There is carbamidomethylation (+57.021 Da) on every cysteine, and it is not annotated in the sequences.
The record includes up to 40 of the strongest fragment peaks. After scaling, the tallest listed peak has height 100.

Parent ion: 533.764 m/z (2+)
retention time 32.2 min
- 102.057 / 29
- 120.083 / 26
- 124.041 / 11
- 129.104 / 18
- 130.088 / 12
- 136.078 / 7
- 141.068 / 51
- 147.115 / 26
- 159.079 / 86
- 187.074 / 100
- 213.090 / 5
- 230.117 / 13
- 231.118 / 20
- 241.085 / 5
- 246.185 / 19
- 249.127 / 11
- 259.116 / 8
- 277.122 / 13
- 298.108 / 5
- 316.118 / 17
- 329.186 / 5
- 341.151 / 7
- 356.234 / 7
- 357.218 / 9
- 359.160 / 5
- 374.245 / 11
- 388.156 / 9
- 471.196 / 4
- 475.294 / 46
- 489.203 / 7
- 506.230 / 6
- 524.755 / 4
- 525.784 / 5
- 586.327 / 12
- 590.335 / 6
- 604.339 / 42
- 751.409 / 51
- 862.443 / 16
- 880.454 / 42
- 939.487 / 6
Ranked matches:
  GEEFETQVK | firm
Modified residues: none; Molecular formula: C46H71N11O18; Monoisotopic mass: 1065.4979 Da; Residues whose order the peaks leave open: G1-E2
Explained peaks: 147.115 y1 | 246.185 y2 | 374.245 y3 | 475.294 y4 | 604.339 y5 | 751.409 y6 | 880.454 y7 | 187.074 b2 | 316.118 b3 | 129.104 y1-18 | 130.088 y1-17 | 356.234 y3-18 | 357.218 y3-17 | 586.327 y5-18 | 862.443 y7-18 | 298.108 b3-18 | 159.079 a2 | 524.755 prec-18^2+ | 230.117 int. TQ | 249.127 int. EF-28 | 277.122 int. EF | 329.186 int. TQV | 341.151 int. ETQ-18 | 359.160 int. ETQ | 506.230 int. FETQ | 102.057 imm. E | 120.083 imm. F

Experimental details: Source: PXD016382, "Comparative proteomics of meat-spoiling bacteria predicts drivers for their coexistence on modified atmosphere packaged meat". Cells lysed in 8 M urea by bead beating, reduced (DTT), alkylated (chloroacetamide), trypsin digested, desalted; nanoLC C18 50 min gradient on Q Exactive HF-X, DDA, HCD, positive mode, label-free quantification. Sample conditions: material: bacterial cells; medium: meat simulation medium; time: exponential growth phase. Digestion of the proteins employed trypsin. Spectra from Q Exactive HF-X, fragmentation method HCD.